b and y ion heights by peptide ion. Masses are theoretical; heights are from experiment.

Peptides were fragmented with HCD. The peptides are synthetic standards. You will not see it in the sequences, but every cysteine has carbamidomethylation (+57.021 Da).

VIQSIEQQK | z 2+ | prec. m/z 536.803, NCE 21
430.7273 <1.00> = y(7)++
860.4472 <1.00> = y(7)
732.3887 <0.72> = y(6)
213.1598 <0.70> = b(2)
341.2183 <0.41> = b(3)
532.2725 <0.40> = y(4)
487.2693 <0.22> = y(8)++
645.3566 <0.14> = y(5)
403.2299 <0.11> = y(3)
428.2504 <0.09> = b(4)
147.1128 <0.07> = y(1)
541.3344 <0.06> = b(5)
275.1714 <0.05> = y(2)
670.3770 <0.04> = b(6)
926.4942 <0.04> = b(8)
973.5313 <0.03> = y(8)
798.4356 <0.02> = b(7)

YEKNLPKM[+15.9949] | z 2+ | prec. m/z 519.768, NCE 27
391.2010 <1.00> = y(3)
166.0532 <0.83> = y(1)
373.7151 <0.83> = y(6)++
746.4229 <0.71> = y(6)
648.3351 <0.52> = b(5)
618.3279 <0.49> = y(5)
293.1132 <0.42> = b(2)
873.4828 <0.32> = b(7)
438.2364 <0.30> = y(7)++
875.4655 <0.16> = y(7)
535.2511 <0.14> = b(4)
294.1482 <0.13> = y(2)
437.2451 <0.13> = b(7)++

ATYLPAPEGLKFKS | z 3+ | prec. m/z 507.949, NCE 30
453.2582 <1.00> = y(8)++
537.3031 <0.93> = y(10)++
905.5091 <0.39> = y(8)
593.8452 <0.18> = y(11)++
336.1554 <0.16> = b(3)
173.0921 <0.15> = b(2)
488.7767 <0.15> = y(9)++
1073.5990 <0.10> = y(10)
106.0499 <0.09> = y(1)
679.4138 <0.08> = y(6)
976.5462 <0.07> = y(9)
234.1448 <0.05> = y(2)
449.2395 <0.04> = b(4)
509.3082 <0.04> = y(4)
808.4564 <0.04> = y(7)
708.8979 <0.03> = b(13)++
381.2133 <0.02> = y(3)
675.3768 <0.02> = y(12)++

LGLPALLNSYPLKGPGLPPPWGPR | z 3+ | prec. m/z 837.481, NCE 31
806.4308 <1.00> = y(7)
1130.6106 <0.55> = y(11)
916.9940 <0.29> = y(17)++
1114.1229 <0.28> = y(21)++
1073.5891 <0.24> = y(10)
403.7190 <0.23> = y(7)++
734.9248 <0.22> = y(14)++
973.5359 <0.22> = y(18)++
1468.8423 <0.22> = y(14)
709.3780 <0.20> = y(6)
629.8564 <0.12> = y(12)++
355.1927 <0.11> = y(6)++
452.2867 <0.11> = b(5)
1030.0780 <0.11> = y(19)++
171.1128 <0.09> = b(2)
816.4565 <0.09> = y(15)++
1065.5966 <0.09> = y(20)++
565.3708 <0.08> = b(6)
859.9725 <0.08> = y(16)++
1258.7054 <0.08> = y(12)
612.3253 <0.07> = y(5)
284.1969 <0.06> = b(3)
919.5148 <0.05> = y(8)
976.5363 <0.04> = y(9)
175.1190 <0.03> = y(1)
272.1717 <0.03> = y(2)
306.6663 <0.03> = y(5)++
329.1932 <0.03> = y(3)
515.2725 <0.03> = y(4)
381.2496 <0.02> = b(4)
1199.1757 <0.02> = y(23)++
1371.7896 <0.01> = y(13)

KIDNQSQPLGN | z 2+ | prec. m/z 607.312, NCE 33
400.2191 <1.00> = y(4)
814.4053 <0.84> = b(7)
133.0608 <0.33> = y(1)
190.0822 <0.28> = y(2)
456.2327 <0.14> = b(8)++
407.7063 <0.11> = b(7)++
686.3468 <0.11> = b(6)
303.1663 <0.10> = y(3)
1024.5422 <0.10> = b(9)
343.6770 <0.09> = b(6)++
357.2133 <0.09> = b(3)
242.1863 <0.04> = b(2)
300.1610 <0.04> = b(5)++
1081.5636 <0.02> = b(10)
911.4581 <0.01> = b(8)

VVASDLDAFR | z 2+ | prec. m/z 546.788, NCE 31
894.4316 <1.00> = y(8)
199.1441 <0.37> = b(2)
823.3945 <0.27> = y(7)
621.3355 <0.12> = y(5)
736.3624 <0.10> = y(6)
393.2245 <0.08> = y(3)
993.5000 <0.07> = y(9)
270.1812 <0.06> = b(3)
508.2514 <0.06> = y(4)
175.1190 <0.04> = y(1)
322.1874 <0.01> = y(2)
497.2536 <0.01> = y(9)++